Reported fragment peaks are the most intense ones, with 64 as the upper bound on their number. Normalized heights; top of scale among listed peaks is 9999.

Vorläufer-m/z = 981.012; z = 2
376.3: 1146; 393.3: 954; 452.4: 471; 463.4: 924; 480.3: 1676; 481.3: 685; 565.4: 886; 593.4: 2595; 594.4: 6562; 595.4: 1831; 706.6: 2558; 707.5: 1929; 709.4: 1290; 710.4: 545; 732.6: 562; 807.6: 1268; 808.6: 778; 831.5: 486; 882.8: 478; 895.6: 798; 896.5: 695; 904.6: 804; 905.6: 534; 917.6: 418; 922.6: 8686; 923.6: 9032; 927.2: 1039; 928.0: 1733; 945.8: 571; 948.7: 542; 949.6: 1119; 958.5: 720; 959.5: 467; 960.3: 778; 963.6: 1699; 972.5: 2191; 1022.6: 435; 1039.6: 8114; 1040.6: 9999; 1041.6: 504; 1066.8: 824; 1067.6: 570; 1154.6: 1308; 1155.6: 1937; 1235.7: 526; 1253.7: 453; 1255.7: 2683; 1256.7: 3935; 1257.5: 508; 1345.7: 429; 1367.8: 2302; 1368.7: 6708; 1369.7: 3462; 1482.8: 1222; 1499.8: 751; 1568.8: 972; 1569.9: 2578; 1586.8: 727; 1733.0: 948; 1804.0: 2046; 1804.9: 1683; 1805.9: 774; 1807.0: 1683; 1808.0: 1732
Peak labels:
| m/z | ion |
|---|---|
| 376.3 | y1 +K(+229.16) |
| 463.4 | y2 +S |
| 594.4 | y3 +M |
| 709.4 | y4 +D |
| 895.6 | y5 +W |
| 1039.6 | y7 +GS |
| 1154.6 | y8 +D |
| 1255.7 | y9 +T |
| 1368.7 | y10 +L |
| 1568.8 | y12 +SL |
| 393.3 | b1 +(+229.16)-Y |
| 480.3 | b2 +S |
| 593.4 | b3 +L |
| 706.6 | b4 +L |
| 807.6 | b5 +T |
| 922.6 | b6 +D |
| 1367.8 | b10 |
| 1022.6 | y7-NH3 |
| 732.6 | y11-H2O^2+ |
| 904.6 | b6-H2O |
| 1235.7 | b9-NH3 |
| 452.4 | a2 |
| 565.4 | a3 |
| 481.3 | b2 iso1 |
| 595.4 | y3 iso1 |
| 710.4 | y4 iso1 |
| 808.6 | b5 iso1 |
| 905.6 | b6-H2O iso1 |
| 1369.7 | y10 iso1 |
Best hit: (+229.16)-YSLLTDGSWDMSK(+229.16)
Posterior probability: 0.99
Not ruled out: none found
Bond coverage: 11 of 12
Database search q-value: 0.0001
Protein: 3'-5' exoribonuclease 1 (ERI1, Q8IV48)
Residues: 225-237
Species: Homo sapiens
Stretches of unproven order: G7-S8

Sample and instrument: Material from Homo sapiens was analysed. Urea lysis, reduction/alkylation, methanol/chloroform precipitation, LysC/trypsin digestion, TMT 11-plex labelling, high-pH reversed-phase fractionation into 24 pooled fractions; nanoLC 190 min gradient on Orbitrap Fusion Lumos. The sample: run type: fraction series; strain: Jurkat; material: cells; health: T-cell acute lymphoblastic leukemia cell line; time: 4 hours; tmt channels: vehicle (DMSO) x3, ALV1 1 µM, ALV2 1 µM; fraction: 11. The proteins were cleaved with trypsin. Tandem mass spectra were obtained on Orbitrap Fusion Lumos by means of CID fragmentation. Low-resolution MS/MS; allow 0.5 m/z on fragment masses.